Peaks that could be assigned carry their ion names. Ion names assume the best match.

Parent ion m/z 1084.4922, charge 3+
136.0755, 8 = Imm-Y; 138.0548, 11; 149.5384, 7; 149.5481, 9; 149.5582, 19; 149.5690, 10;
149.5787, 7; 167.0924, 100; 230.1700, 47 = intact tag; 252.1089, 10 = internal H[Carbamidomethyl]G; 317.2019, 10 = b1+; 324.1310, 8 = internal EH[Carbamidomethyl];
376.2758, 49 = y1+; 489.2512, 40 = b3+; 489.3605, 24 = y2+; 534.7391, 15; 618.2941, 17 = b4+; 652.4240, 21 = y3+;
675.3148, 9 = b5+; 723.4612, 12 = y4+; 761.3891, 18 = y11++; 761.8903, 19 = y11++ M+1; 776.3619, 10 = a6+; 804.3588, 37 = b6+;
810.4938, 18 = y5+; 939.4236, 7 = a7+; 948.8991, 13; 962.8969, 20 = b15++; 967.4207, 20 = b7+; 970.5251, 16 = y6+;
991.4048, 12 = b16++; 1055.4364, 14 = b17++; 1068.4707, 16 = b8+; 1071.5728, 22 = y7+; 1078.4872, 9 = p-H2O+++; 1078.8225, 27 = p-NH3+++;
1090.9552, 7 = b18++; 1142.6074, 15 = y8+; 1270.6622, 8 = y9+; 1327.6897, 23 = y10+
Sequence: [TMT6plex]-SGDEGEYTC[Carbamidomethyl]TASNEH[Carbamidomethyl]GQATC[Carbamidomethyl]SAYLK[TMT6plex]
Confidence: 90%
Calculated mass: 3250.4549 Da
Precursor error: -0.0 ppm
Share of listed intensity explained: 75%
Bonds covered: 18 of 24
Neutral mass: 3250.455 Da
Order not fixed by the main ion series: G2-D3, C9-E14

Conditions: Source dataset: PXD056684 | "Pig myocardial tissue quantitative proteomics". Sample organism: Sus scrofa domesticus. Recorded for this sample: strain: Large White; material: myocardial tissue. The digesting enzyme was trypsin. Tandem mass spectra were obtained on Orbitrap Fusion by means of HCD fragmentation.